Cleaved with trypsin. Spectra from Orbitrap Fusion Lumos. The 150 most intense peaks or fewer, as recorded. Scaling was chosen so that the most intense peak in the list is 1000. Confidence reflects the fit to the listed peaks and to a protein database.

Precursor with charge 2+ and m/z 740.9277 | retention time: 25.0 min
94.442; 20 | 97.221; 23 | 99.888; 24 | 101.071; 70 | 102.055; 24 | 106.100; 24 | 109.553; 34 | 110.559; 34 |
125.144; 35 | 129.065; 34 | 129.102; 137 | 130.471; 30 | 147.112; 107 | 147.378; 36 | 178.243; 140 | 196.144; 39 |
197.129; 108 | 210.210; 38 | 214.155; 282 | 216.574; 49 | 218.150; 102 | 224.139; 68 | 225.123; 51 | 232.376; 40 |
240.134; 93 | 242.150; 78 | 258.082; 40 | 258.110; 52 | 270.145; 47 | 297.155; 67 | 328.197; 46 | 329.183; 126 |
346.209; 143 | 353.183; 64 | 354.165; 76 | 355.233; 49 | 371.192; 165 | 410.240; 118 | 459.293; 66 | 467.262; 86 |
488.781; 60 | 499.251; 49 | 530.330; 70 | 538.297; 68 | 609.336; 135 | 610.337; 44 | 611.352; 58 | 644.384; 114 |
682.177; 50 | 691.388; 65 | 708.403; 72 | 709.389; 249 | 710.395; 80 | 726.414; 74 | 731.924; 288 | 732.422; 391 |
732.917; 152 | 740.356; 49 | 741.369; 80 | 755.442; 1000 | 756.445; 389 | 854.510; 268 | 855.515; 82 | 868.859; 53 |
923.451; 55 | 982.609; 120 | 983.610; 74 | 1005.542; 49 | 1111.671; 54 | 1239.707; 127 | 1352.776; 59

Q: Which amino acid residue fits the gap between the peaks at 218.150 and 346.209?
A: Subtraction gives 128.059, which matches the residue mass of glutamine (Q) (128.059).

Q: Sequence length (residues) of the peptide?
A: Number of residues: 13.

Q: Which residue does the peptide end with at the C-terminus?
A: Lysine, i.e. K.

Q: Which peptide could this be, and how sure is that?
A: {"QIEQKVPQAIQAK": "99%"}

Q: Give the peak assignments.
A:
a1 101.071
imm. E 102.055
y1-H2O 129.102
y1 147.112
internal VP 197.129
a2 214.155
y2 218.150
b2-H2O 224.139
b2-NH3 225.123
b2 242.150
internal EQ 258.110
internal PQA 297.155
y3-H2O 328.197
y3-NH3 329.183
y3 346.209
b3-H2O 353.183
b3-NH3 354.165
b3 371.192
internal PQAI 410.240
y4 459.293
b8-H2O 2+ 467.262
b4 499.251
y5 530.330
internal PQAIQ 538.297
b5-H2O 609.336
b5-H2O 13C 610.337
y11-H2O 2+ 611.352
b6-H2O 708.403
b6-NH3 709.389
b6-NH3 13C 710.395
b6 726.414
prec-H2O 2+ 731.924
prec-NH3 2+ 732.422
prec-NH3 2+ 13C 732.917
y7 755.442
y7 13C 756.445
y8 854.510
y8 13C 855.515
y9 982.609
y9 13C 983.610
b9-NH3 1005.542
y11 1239.707

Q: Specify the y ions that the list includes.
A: y1, y2, y3, y4, y5, y7, y8, y9 and y11.

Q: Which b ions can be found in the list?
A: b2, b3, b4 and b6.

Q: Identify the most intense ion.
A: The annotation at m/z 755.442 is y7, which stands for the last 7 residues (PQAIQAK), charge 1+.

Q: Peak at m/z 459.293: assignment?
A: The ion y4 gives the peak at m/z 459.293; it corresponds to the last 4 residues (IQAK), charge 1+.